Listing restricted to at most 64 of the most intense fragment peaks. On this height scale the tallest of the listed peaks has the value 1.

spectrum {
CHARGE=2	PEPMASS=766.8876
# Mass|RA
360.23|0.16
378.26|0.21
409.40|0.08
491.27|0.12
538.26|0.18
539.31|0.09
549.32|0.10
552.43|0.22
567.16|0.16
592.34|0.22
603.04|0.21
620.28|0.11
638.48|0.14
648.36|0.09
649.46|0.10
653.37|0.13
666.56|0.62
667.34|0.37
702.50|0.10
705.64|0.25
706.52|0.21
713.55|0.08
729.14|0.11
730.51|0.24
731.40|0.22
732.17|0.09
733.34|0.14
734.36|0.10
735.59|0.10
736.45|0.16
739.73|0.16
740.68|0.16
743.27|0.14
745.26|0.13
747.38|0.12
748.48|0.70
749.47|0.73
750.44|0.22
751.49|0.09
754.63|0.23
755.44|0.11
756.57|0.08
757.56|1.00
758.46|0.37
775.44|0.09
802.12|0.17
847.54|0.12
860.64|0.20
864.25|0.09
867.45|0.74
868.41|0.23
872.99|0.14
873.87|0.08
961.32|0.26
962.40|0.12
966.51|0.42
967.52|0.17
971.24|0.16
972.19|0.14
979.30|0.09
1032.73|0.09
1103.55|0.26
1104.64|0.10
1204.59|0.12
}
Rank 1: SLGATHVVTEEFSR
P(correct): 99%
Not ruled out: -
Precursor mass error: -1.6 ppm; Intensity explained: 36%; Backbone bonds with an ion: 5 of 13; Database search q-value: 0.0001; Order taken from the database: S1-A4, V8-E10, E11-R14
Ions assigned: 538.26 y4, 549.32 b6-H2O, 552.43 y9++, 567.16 b6, 603.04 y10++, 648.36 b7-H2O, 666.56 b7 or y12++, 747.38 b8-H2O, 757.56 p-H2O++, 867.45 y7, 868.41 y7 isotope, 966.51 y8, 967.52 y8 isotope, 1103.55 y9, 1104.64 y9 isotope, 1204.59 y10

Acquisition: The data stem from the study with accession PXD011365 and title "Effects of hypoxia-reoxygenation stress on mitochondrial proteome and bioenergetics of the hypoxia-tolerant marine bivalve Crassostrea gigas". The sample was obtained from Magallana gigas. Conditions of this sample: material: gill mitochondria; extract: phosphoprotein-enriched mitochondrial proteins. Digestion was done with trypsin. MS2 resolution: low (0.5 m/z tolerance).